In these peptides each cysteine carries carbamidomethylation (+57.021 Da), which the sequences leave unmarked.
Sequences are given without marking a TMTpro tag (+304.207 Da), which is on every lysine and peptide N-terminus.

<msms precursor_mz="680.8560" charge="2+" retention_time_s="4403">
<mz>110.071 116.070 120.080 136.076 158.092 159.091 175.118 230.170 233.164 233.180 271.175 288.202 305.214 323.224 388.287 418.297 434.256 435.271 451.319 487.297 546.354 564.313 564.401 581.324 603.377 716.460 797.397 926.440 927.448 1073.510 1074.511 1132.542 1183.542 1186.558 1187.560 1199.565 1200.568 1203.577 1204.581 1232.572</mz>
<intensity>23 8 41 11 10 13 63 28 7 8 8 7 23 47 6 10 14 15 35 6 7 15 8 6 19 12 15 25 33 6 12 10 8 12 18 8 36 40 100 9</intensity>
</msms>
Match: EFSEQ(+0.98)FIR (99%)
Modified residues: deamidation on Q5
Calculated mass: 1359.6995 Da
Error: -1.5 ppm
Cleavages seen: 6 of 7
Protein match: Collagen alpha-1(XXI) chain (COL21A1, Q96P44)
Protein positions: 787-794
Protein's organism: Homo sapiens
Order taken from the database: S3-E4
Assignments: 120.080: immonium F; 158.092: y1-NH3; 175.118: y1; 271.175: y2-NH3; 288.202: y2; 305.214: cleaved tag; 434.256: b1; 435.271: y3; 564.313: y4; 581.324: b2; 797.397: b4; 926.440: b5; 927.448: y7; 1073.510: b6

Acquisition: The sample was obtained from Homo sapiens. The protein sample was treated with trypsin for digestion. The peptide ions were fragmented by HCD; the mass spectrometer was Orbitrap Exploris 480.